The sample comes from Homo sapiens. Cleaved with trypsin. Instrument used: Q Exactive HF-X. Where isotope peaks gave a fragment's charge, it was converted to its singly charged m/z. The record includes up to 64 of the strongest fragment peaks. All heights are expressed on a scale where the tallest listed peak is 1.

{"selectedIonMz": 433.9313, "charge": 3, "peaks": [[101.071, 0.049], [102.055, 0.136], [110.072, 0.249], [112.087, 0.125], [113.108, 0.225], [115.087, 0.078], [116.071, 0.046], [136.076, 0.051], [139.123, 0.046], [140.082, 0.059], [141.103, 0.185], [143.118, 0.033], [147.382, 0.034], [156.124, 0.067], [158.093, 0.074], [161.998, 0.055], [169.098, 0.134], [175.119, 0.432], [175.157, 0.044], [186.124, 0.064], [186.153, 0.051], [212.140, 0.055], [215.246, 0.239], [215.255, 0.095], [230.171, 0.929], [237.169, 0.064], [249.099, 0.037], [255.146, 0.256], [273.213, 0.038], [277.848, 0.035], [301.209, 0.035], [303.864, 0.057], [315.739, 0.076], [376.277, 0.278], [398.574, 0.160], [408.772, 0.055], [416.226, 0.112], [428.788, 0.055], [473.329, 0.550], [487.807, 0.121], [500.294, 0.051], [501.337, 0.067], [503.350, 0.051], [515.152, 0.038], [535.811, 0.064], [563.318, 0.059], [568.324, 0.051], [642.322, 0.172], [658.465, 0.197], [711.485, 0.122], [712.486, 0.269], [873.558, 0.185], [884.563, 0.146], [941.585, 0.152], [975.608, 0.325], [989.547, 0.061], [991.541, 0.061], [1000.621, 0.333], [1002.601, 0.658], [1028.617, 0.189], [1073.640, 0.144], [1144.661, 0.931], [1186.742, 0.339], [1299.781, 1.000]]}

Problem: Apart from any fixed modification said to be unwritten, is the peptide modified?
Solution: Yes, this peptide carries a TMT 6/10/11-plex tag on the N-terminus and a TMT 6/10/11-plex tag on K2.

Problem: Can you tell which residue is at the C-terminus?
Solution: Arginine, symbol R.

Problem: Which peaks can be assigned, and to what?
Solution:
- y1+, 175.119
- y4+, 416.226
- y6+, 642.322
- y7++, 500.294
- b1+, 301.209
- b2+, 658.465
- b4+, 884.563
- b5+, 941.585
- b6+, 1028.617
- y1-NH3+, 158.093
- y2-NH3+, 255.146
- a1+, 273.213
- a6+, 1000.621
- precursor+, 1299.781
- immonium E, 102.055
- immonium R-NH3, 112.087
- tag ion, 230.171

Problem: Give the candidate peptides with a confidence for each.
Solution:
- (+229.16)-AK(+229.16)PEGSPR - high, 99%

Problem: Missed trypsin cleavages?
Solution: None were missed.

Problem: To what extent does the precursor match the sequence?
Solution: The theoretical m/z is 433.9310, which gives an error of +0.6 ppm.

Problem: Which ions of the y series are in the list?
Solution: y1, y4, y6 and y7.

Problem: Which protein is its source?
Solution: Paraneoplastic antigen-like protein 8A (PNMA8A, Q86V59), residues 423 to 430.